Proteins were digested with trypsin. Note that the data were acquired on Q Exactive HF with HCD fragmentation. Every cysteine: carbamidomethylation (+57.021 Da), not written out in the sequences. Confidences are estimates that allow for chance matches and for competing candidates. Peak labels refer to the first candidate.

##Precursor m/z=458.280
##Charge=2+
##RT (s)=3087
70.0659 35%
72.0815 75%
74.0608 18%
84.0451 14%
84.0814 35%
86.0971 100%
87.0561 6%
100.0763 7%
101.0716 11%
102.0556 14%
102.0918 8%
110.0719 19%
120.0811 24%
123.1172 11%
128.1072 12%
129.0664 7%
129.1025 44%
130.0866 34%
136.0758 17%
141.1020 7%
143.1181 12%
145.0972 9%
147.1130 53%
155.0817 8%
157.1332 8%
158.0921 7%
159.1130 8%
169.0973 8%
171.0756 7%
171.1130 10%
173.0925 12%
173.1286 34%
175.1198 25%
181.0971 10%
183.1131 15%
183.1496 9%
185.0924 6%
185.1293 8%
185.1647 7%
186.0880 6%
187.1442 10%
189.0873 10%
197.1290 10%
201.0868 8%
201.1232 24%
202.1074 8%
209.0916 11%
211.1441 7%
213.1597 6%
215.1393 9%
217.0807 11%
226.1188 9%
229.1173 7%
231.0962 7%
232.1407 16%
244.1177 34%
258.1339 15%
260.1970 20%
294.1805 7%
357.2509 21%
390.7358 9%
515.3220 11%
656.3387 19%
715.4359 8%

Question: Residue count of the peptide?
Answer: 9 residues.

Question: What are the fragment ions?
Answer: [(147.11, "y1"), (260.20, "y2"), (357.25, "y3"), (515.32, "y5"), (715.44, "y7"), (201.12, "b2"), (129.10, "y1-H2O"), (130.09, "y1-NH3"), (183.11, "b2-H2O"), (173.13, "a2"), (141.10, "internal AP-CO"), (169.10, "internal AP"), (183.15, "internal PL-CO"), (211.14, "internal PL"), (70.07, "Imm-P"), (72.08, "Imm-V"), (74.06, "Imm-T"), (84.08, "Imm-K-NH3"), (86.10, "Imm-L/I")]

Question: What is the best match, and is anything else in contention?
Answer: VTTVSAPLK, highly likely

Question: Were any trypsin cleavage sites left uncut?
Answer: There are none.

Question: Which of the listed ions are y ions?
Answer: y1, y2, y3, y5 and y7.

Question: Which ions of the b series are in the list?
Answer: b2.

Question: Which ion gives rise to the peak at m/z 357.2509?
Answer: Identity of m/z 357.2509: y3 - the last 3 residues (PLK), charge 1+.